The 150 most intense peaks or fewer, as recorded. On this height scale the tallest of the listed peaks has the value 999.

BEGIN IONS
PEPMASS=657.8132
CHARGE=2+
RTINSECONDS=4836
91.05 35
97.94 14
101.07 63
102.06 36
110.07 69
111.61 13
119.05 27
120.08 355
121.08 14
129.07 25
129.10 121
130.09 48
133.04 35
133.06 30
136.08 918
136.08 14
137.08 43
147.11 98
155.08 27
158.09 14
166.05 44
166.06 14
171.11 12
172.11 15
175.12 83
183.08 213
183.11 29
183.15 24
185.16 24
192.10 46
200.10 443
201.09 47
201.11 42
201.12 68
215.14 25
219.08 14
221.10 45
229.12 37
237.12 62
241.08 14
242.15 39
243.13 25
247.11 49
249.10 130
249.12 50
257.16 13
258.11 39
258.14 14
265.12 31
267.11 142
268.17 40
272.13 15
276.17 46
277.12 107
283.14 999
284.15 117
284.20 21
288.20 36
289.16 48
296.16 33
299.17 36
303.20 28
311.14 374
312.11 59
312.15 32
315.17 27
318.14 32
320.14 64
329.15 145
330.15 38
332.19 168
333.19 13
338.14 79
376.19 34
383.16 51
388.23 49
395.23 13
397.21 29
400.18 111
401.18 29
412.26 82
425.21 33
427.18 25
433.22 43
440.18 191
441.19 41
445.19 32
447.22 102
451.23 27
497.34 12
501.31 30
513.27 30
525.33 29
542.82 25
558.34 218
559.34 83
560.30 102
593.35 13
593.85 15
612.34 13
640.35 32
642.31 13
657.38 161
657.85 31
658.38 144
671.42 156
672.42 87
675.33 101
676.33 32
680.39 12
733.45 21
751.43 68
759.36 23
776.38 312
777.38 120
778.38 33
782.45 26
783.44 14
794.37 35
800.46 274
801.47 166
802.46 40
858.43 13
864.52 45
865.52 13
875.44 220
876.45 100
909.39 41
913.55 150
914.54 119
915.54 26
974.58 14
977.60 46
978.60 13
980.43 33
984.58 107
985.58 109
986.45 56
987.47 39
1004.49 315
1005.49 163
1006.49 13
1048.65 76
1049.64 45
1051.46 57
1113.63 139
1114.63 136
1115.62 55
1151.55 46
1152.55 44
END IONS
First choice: YFEVTDIDGQK
Match confidence: high
Chemical formula: C59H87N13O21; Precursor mass error: -1.6 ppm; Intensity explained: 48%; Bond coverage: 9 of 10; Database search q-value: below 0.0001; Source protein: coproporphyrinogen oxidase (NEMVEDRAFT_v1g229388, A7S4S5); Position in protein: 130-140; Organism: Nematostella vectensis
Peak labels: 101.07 [imm(Q)]; 102.06 [imm(E)]; 120.08 [imm(F)]; 121.08 [imm(F) isotope]; 129.10 [y1-H2O]; 130.09 [y1-NH3]; 136.08 [imm(Y)]; 137.08 [imm(Y) isotope]; 147.11 [y1]; 183.11 [internal-VT-H2O]; 201.12 [internal-VT]; 229.12 [internal-EV]; 249.12 [internal-FE-CO]; 257.16 [y2-H2O]; 258.14 [y2-NH3]; 277.12 [internal-FE]; 283.14 [a2]; 284.15 [a2 isotope]; 311.14 [b2]; 315.17 [y3-NH3]; 332.19 [y3]; 333.19 [y3 isotope]; 376.19 [internal-FEV]; 440.18 [b3]; 441.19 [b3 isotope]; 445.19 [internal-EVTD]; 447.22 [y4]; 560.30 [y5]; 675.33 [y6]; 676.33 [y6 isotope]; 776.38 [y7]; 777.38 [y7 isotope]; 778.38 [y7 2nd isotope]; 875.44 [y8]; 876.45 [y8 isotope]; 1004.49 [y9]; 1005.49 [y9 isotope]; 1006.49 [y9 2nd isotope]; 1151.55 [y10]; 1152.55 [y10 isotope]
Likely interfering peptide: AQEAIEIGLVNR/2 at m/z 656.86, with 175.12 [y1]; 200.10 [b2]; 289.16 [y2]; 329.15 [b3]; 388.23 [y3]; 400.18 [b4]; 501.31 [y4]; 513.27 [b5]; 558.34 [y5]; 642.31 [b6]; 671.42 [y6]; 800.46 [y7]; 913.55 [y8]; 984.58 [y9]; 1113.63 [y10]

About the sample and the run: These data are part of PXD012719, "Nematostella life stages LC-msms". Species of origin: Nematostella vectensis. The digest was prepared with trypsin. Mass spectrometer Q Exactive, fragmentation HCD.